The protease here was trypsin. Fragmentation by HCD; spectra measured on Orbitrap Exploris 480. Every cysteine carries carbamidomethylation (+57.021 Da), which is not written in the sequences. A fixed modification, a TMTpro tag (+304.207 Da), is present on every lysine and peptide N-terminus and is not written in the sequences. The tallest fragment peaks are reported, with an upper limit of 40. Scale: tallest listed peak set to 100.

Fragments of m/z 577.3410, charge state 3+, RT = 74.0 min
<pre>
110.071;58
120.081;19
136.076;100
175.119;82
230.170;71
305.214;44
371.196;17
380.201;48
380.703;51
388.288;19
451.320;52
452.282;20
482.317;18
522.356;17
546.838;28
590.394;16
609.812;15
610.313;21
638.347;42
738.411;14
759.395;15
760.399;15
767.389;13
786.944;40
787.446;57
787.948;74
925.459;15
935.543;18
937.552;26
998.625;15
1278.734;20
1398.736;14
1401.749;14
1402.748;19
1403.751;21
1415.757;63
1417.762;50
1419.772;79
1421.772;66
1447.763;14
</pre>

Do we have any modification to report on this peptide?
No, there is none to report.

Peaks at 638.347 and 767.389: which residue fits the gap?
The gap amounts to 129.042; the matching residue is glutamate (E) at residue mass 129.043.

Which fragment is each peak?
imm. F = 120.081, y(1)+ = 175.119, intact tag = 305.214, b(1)+ = 452.282, y(6)++ = 482.317, y(7)++ = 546.838, y(2)-NH3+ = 590.394, b(3)+ = 638.347, b(4)+ = 767.389, b(6)+ = 925.459, y(9)+ = 1278.734

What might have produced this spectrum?
#1 FADEGTVVKR: confident

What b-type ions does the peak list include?
b1, b3, b4 and b6.